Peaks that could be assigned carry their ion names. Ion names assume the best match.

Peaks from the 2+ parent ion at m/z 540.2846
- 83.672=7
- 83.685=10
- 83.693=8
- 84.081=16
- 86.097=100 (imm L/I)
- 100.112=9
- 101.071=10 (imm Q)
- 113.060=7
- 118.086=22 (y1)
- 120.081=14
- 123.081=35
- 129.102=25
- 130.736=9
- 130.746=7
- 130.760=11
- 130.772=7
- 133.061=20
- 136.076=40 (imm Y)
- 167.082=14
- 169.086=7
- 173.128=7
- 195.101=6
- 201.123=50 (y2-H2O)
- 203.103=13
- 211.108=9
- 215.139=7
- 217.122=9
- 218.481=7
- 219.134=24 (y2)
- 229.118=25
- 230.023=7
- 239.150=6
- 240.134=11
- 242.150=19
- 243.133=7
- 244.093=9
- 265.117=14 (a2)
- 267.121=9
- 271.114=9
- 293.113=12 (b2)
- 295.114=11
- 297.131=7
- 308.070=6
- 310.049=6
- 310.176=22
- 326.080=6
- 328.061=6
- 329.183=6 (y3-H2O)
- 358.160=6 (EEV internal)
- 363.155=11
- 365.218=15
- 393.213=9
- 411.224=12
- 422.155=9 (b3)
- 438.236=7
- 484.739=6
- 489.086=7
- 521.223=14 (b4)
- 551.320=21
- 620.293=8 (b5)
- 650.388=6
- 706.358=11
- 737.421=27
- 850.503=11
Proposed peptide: YEEVVLQTV (prob. 0.99)
PTMs: none
Calculated monoisotopic mass: 1078.5546 Da
Error: +0.0 ppm
Matched intensity: 35%
Backbone bonds with an ion: 6 of 8
Source protein: Protein Niban 2 (NIBAN2, Q96TA1)
Species: Homo sapiens
Observed mass: 1078.555 Da
Residues whose order the peaks leave open: Y1-E2, L6-Q7

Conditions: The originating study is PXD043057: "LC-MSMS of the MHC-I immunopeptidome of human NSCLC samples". Taxon: Homo sapiens. Conditions of this sample: material: lung tumor tissue; clinical group: non-small cell lung carcinoma; extract: MHC class I immunoprecipitation (W6/32), eluted peptides. No enzymatic digestion preceded the measurement of these peptides. Instrument = orbitrap.